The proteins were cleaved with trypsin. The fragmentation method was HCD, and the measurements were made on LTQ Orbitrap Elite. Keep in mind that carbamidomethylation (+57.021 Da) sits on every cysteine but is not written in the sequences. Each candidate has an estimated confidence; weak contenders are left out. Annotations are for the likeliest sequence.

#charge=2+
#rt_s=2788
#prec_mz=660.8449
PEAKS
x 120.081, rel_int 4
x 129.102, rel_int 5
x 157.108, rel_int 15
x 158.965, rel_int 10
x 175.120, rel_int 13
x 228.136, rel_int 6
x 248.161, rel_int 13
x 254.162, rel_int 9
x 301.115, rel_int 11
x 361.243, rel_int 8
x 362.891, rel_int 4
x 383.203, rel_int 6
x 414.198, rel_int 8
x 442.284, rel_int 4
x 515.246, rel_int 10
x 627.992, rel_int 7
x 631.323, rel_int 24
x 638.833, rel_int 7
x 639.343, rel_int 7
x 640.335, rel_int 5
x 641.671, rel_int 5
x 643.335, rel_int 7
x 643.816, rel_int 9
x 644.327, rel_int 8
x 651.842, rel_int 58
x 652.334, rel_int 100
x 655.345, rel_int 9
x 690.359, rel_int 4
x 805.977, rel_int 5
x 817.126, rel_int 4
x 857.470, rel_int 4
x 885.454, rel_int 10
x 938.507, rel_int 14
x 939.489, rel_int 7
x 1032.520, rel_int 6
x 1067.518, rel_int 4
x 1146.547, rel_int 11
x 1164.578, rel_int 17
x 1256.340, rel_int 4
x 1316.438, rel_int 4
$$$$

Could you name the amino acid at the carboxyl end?
Arginine, written R.

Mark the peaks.
y1 +R 175.120, y9 1067.518, y10 +P 1164.578, b2 +RP 254.162, b3 +E 383.203, b6 +FGG 644.327, b8 +IQ 885.454, b9 +F 1032.520, b10 +N 1146.547, y1-H2O 157.108, p-H2O(2+) 651.842, p-NH3(2+) 652.334, imm(F) 120.081

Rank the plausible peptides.
  RPEFGGIQFNR (99%)